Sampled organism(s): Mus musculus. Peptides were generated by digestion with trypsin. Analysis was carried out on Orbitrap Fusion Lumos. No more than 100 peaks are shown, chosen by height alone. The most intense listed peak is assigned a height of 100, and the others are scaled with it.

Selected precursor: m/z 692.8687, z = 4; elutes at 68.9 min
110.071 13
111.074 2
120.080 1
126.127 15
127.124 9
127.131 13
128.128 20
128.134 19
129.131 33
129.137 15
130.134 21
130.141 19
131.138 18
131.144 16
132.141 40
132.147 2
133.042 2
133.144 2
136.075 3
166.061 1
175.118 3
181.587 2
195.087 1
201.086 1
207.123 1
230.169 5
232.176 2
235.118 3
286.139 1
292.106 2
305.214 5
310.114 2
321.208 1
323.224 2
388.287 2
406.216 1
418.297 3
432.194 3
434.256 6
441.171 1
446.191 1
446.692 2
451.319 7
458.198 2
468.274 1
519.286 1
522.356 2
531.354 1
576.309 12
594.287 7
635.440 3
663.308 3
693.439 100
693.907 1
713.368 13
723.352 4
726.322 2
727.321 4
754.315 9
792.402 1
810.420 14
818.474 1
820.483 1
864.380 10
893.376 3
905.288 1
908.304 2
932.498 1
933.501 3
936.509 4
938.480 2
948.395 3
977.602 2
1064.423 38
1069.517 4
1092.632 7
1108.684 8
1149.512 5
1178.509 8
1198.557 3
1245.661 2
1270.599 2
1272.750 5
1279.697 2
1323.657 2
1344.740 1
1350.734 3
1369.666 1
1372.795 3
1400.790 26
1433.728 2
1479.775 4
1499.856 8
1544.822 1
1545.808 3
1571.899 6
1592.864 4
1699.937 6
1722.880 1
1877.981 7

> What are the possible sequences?
1) (+304.21)-IK(+304.21)EEYEVAEMGAPHGSASVR (99%)

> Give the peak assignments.
110.071: Imm-H, 111.074: Imm-H iso1, 126.127: tag reporter, 127.124: tag reporter, 127.131: tag reporter, 128.128: tag reporter, 128.134: tag reporter, 129.131: tag reporter, 129.137: tag reporter, 130.134: tag reporter, 130.141: tag reporter, 131.138: tag reporter, 131.144: tag reporter, 132.141: tag reporter, 132.147: tag reporter, 133.144: tag reporter, 136.075: Imm-Y, 175.118: y1, 305.214: tag ion, 418.297: b1, 519.286: y5, 576.309: y6, 713.368: y7, 792.402: y8-H2O, 810.420: y8, 938.480: y10, 1069.517: y11, 1108.684: b4, 1198.557: y12, 1372.795: a6, 1400.790: b6, 1499.856: b7, 1699.937: b9

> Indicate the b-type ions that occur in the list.
b1, b4, b6, b7 and b9.